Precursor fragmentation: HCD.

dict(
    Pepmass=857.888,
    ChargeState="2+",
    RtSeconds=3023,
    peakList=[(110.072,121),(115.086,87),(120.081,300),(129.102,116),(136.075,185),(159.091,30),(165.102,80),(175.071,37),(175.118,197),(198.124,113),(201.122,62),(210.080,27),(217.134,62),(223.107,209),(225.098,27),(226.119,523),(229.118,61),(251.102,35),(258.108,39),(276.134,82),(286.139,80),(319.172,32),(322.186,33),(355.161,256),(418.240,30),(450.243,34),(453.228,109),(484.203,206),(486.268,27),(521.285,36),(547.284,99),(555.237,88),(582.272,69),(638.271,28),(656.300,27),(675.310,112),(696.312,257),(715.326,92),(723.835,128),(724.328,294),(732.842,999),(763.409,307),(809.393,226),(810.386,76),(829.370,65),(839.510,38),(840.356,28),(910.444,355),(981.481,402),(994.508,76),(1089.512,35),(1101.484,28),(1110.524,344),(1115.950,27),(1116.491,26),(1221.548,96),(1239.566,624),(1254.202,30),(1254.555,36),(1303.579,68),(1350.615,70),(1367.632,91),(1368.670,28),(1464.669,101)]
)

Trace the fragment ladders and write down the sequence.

The precursor sits at m/z 857.888 with charge 2+, so the neutral mass is 1713.761 Da.

Beginning at water plus a proton (19.018), read the y ions from the C-terminus:
y1 175.118: +156.100 = R
y2 322.186: +147.068 = F
y3 453.228: +131.042 = M
y4 582.272: +129.044 = E
y5 696.312: +114.040 = N
y6 809.393: +113.081 = L/I
y7 910.444: +101.051 = T
y8 981.481: +71.037 = A
y9 1110.524: +129.043 = E
y10 1239.566: +129.042 = E
y11 1367.632: +128.066 = Q
y12 1464.669: +97.037 = P
From the last y ion to the whole peptide (MH+): 250.10 = maybe S + Y; order not shown

Sequence with mass gaps: {250.10}PQEEATLNEMFR. Mass does not tell L from I, so L stands for either.

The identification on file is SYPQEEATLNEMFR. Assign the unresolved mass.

The gap of 250.10 is SY, calculated 250.095.
Whole peptide: calculated 1713.767 Da, measured 1713.761.

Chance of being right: 0.99
Matched peaks: 175.118 is y1, 322.186 is y2, 453.228 is y3, 582.272 is y4, 696.312 is y5, 809.393 is y6, 910.444 is y7, 981.481 is y8, 1110.524 is y9, 1239.566 is y10, 1367.632 is y11, 1464.669 is y12, 732.842 is y12^2, 251.102 is b2, 1221.548 is y10-18, 675.310 is y11-18^2, 723.835 is y12-18^2, 724.328 is y12-17^2, 1116.491 is b10-17, 223.107 is a2, 198.124 is int. PQ-28, 226.119 is int. PQ, 258.108 is int. QE, 355.161 is int. PQE, 484.203 is int. PQEE, 555.237 is int. PQEEA, 120.081 is imm F, 136.075 is imm Y